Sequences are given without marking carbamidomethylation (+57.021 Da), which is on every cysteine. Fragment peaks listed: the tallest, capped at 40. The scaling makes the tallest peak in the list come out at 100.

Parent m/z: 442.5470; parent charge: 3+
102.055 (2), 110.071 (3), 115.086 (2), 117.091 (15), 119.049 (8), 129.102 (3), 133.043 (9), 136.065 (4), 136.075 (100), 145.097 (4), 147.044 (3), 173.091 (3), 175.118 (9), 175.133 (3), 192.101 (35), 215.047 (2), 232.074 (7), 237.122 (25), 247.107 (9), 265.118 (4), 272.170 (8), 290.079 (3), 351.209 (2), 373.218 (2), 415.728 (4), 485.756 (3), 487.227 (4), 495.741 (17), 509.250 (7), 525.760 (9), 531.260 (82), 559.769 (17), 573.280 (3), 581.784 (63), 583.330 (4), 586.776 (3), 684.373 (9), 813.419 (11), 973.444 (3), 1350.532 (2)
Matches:
  YTACETARTPR (confidence 99%)
Elemental formula: C54H88N18O19S | Monoisotopic mass: 1324.6194 Da | Matched intensity: 76% | Bonds covered: 8 of 10 | Protein match: Prothrombin (F2, P00734) | Taxon: Homo sapiens | Order not fixed by the main ion series: T6-R8
Fragment ions: 102.055 -> imm E | 133.043 -> imm C(cam) | 136.075 -> imm Y | 145.097 -> internal TA-CO | 173.091 -> internal TA | 175.118 -> y1+ | 232.074 -> internal AC | 237.122 -> a2+ | 247.107 -> b2-H2O+ | 265.118 -> b2+ | 272.170 -> y2+ | 290.079 -> internal CE | 351.209 -> y6++ | 373.218 -> y3+ | 415.728 -> y7++ | 487.227 -> y8-NH3++ | 495.741 -> y8++ | 531.260 -> y9++ | 581.784 -> y10++ | 583.330 -> y5-NH3+ | 684.373 -> y6-NH3+ | 813.419 -> y7-NH3+ | 973.444 -> y8-NH3+

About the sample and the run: The sample was obtained from Homo sapiens. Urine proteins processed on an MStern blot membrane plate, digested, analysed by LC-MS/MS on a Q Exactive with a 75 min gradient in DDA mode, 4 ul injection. Sample details: material: urine; method: MStern blot, Q Exactive, 75 min gradient, DDA. Protease for the digest: trypsin. These are HCD spectra.